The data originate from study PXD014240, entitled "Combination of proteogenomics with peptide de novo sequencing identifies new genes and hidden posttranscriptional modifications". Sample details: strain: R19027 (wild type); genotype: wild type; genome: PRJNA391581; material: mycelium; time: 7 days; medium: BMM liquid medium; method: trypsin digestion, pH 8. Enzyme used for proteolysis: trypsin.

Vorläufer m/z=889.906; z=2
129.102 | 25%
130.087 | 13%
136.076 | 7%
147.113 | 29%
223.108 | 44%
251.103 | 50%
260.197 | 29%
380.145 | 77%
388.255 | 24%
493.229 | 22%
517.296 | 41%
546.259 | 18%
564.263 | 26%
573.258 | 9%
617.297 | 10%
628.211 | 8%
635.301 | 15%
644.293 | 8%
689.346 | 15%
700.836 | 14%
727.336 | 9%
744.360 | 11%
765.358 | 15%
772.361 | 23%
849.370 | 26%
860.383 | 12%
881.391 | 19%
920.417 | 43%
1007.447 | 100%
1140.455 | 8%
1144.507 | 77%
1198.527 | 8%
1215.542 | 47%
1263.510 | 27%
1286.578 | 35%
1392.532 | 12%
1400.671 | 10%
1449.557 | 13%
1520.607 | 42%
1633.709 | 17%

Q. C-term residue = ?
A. K = lysine.

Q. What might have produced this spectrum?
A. SYELAAHSAC[+57.0215]GDEGALK
Assignment confidence: secure, 99%

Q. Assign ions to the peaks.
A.
- y10, 1007.447
- y11, 1144.507
- b3, 380.145
- b2, 251.103
- y12, 1215.542
- a2, 223.108
- y9, 920.417
- y5, 517.296
- y13, 1286.578
- y1, 147.113
- y2, 260.197
- b5, 564.263
- y8, 849.370
- y1-H2O, 129.102
- y4, 388.255
- b7, 772.361
- b4, 493.229
- precursor-NH3(2+), 881.391
- b5-H2O, 546.259
- y7, 689.346
- b6, 635.301
- y1-NH3, 130.087
- b6-H2O, 617.297
- y12-NH3, 1198.527
- immonium Y, 136.076

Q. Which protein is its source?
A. Uncharacterized protein (SMACR_03765, A0A8S8ZII6), residues 38 to 54.

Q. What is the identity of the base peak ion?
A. The peak at m/z 1007.447 comes from y10, that is, the last 10 residues (SACGDEGALK), charge 1+.

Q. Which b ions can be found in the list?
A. b2, b3, b4, b5, b6 and b7.

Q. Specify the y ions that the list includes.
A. y1, y2, y4, y5, y7, y8, y9, y10, y11, y12 and y13.